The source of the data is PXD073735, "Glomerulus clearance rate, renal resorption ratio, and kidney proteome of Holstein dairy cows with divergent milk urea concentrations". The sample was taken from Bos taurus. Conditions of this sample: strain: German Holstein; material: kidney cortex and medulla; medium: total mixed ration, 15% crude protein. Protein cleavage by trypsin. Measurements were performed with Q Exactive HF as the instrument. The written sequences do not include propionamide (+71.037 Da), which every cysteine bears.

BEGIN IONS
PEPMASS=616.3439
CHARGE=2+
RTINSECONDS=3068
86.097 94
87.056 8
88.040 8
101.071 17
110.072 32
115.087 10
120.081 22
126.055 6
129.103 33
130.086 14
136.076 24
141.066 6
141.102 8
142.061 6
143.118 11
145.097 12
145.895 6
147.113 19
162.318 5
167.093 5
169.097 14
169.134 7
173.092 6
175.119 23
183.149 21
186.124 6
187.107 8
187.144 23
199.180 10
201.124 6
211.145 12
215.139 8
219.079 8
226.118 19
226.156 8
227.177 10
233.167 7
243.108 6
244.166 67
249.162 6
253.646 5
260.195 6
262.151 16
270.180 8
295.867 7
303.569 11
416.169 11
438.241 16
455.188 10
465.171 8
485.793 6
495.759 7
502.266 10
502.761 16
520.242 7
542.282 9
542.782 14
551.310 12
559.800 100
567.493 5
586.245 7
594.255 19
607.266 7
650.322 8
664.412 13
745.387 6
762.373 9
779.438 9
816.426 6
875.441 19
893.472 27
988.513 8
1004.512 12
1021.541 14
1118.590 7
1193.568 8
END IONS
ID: LPQNDLLGHPK (50%) / IPQNDLLGHPK (50%)
The I/L forms fit the peaks equally well.
Measured neutral mass: 1230.673 Da
Ion assignments, assuming the first: y10++ 559.800; imm(L/I) 86.097; y2 244.166; y1-H2O 129.103; imm(H) 110.072; y8 893.472; a2 183.149; internal-PQ 226.118; y1 147.113; imm(Q) 101.071; y4 438.241; y9-NH3++ 502.761; y9 1021.541; y1-NH3 130.086; y6 664.412; y9-NH3 1004.512; b2 211.145; internal-LL 227.177; internal-LL-CO 199.180; internal-PQND 455.188; y9-H2O++ 502.266; y7 779.438; imm(D) 88.040; y2-H2O 226.156; imm(N) 87.056; b9 988.513; y10 1118.590; internal-QN 243.108